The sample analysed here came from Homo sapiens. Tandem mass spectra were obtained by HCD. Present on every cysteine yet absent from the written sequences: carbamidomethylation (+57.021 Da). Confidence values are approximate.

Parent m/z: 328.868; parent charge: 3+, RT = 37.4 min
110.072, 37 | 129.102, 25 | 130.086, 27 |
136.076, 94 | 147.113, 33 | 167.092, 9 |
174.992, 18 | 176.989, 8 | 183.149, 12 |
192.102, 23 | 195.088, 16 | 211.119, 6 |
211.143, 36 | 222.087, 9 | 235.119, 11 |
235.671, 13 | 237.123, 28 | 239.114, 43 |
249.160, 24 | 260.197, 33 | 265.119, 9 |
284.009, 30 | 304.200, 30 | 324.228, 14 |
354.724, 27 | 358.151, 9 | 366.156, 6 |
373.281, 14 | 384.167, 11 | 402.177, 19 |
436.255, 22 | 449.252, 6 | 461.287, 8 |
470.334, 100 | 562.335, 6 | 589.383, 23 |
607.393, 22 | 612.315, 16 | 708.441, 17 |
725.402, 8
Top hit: LYTHPLIK (confidence 0.99)
Theoretical neutral mass: 983.5804 Da
Intensity explained: 83%
Protein match: Cytosolic arginine sensor for mTORC1 subunit 1 (CASTOR1, Q8WTX7)
Location: 22-29
Species: Homo sapiens
Observed mass: 983.582 Da
Order not fixed by the main ion series: none
Identified fragments: 110.072 -> Imm-H; 129.102 -> y(1)-H2O; 130.086 -> y(1)-NH3; 136.076 -> Imm-Y; 147.113 -> y(1); 183.149 -> PL-CO internal; 211.119 -> TH-CO internal; 211.143 -> PL internal; 235.119 -> HP internal; 235.671 -> y(4)^2; 237.123 -> YT-CO internal; 239.114 -> TH internal; 249.160 -> a(2); 260.197 -> y(2); 265.119 -> YT internal; 304.200 -> y(5)^2; 324.228 -> PLI internal; 354.724 -> y(6)^2; 373.281 -> y(3); 384.167 -> YTH-H2O internal; 402.177 -> YTH internal; 436.255 -> y(7)^2; 449.252 -> THPL internal; 461.287 -> HPLI internal; 470.334 -> y(4); 607.393 -> y(5); 612.315 -> b(5); 708.441 -> y(6); 725.402 -> b(6)